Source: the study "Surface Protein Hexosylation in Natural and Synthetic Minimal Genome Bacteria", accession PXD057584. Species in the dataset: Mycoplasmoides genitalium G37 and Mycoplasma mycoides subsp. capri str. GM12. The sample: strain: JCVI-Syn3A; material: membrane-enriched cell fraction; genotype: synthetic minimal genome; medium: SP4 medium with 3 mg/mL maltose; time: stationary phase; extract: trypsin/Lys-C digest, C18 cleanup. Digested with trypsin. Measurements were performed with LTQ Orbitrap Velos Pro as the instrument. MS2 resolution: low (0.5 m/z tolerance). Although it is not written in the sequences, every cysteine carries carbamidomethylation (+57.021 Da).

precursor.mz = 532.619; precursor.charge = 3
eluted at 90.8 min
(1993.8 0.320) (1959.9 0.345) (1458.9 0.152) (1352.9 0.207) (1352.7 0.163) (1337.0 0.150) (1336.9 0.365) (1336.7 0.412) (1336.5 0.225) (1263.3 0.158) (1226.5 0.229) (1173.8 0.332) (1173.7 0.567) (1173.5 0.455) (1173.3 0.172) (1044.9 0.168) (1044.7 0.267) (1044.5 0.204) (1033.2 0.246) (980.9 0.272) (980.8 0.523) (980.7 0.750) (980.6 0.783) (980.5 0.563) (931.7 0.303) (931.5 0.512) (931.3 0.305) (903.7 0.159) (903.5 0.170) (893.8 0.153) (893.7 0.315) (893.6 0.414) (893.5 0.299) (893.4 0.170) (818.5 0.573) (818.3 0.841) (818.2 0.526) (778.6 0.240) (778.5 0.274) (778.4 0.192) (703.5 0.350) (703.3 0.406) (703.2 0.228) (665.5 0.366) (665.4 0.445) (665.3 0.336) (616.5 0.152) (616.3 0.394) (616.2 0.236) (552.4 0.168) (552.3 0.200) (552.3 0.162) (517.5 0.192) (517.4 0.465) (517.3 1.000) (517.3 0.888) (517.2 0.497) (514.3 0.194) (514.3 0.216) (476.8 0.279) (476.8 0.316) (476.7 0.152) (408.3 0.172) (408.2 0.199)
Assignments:
552.3 → y4
665.4 → y5 +L
778.5 → y6 +L
893.6 → y7 +D
980.6 → y8 +S
1458.9 → y12
517.3 → b4
616.3 → b5 +V
703.3 → b6 +S
818.3 → b7 +D
931.5 → b8 +L
1044.7 → b9 +L
1173.7 → b10 +E
1336.7 → b11 +Y
ID: HIEHVSDLLEYLK (99%)
Modified residues: none
Chemical formula: C73H114N18O22
Backbone bonds with an ion: 9 of 12
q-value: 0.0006
Cleavage: one end was not made by the enzyme